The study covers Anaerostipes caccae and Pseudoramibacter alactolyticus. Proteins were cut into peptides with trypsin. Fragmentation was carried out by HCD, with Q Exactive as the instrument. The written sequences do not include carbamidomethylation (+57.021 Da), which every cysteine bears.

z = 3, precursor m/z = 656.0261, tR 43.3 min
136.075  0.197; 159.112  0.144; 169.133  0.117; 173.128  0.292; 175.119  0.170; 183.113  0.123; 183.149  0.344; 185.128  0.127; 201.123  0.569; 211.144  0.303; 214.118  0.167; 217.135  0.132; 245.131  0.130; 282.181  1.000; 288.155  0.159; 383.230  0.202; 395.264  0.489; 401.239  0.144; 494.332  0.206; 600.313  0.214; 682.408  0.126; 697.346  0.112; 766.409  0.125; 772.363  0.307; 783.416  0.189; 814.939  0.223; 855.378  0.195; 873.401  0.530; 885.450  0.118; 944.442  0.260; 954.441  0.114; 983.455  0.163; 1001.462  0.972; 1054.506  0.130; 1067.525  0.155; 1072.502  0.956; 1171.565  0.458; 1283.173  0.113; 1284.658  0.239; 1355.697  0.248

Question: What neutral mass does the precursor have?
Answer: With 1.00728 as the proton mass, (m/z − 1.00728) × 3 = 1965.056 Da.

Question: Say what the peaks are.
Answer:
600.31 → y5
772.36 → y7 +GD
873.40 → y8 +T
944.44 → y9 +A
1001.46 → y10 +G
1072.50 → y11 +A
1171.57 → y12 +V
1284.66 → y13 +L
1355.70 → y14 +A
783.42 → y16²⁺ +PI
201.12 → b2 +LS
401.24 → b4 +VT
682.41 → b7 +PIA
983.46 → y10-H2O
1054.51 → y11-H2O
183.11 → b2-H2O
282.18 → b3-H2O
383.23 → b4-H2O
173.13 → a2
183.15 → int(PI-CO)
185.13 → int(IA)
211.14 → int(PI)
288.16 → int(SVT)
395.26 → int(PIAL)
494.33 → int(PIALV)

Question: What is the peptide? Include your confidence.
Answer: LSVTPIALVAGATGDTNHTK
ID confidence: 0.99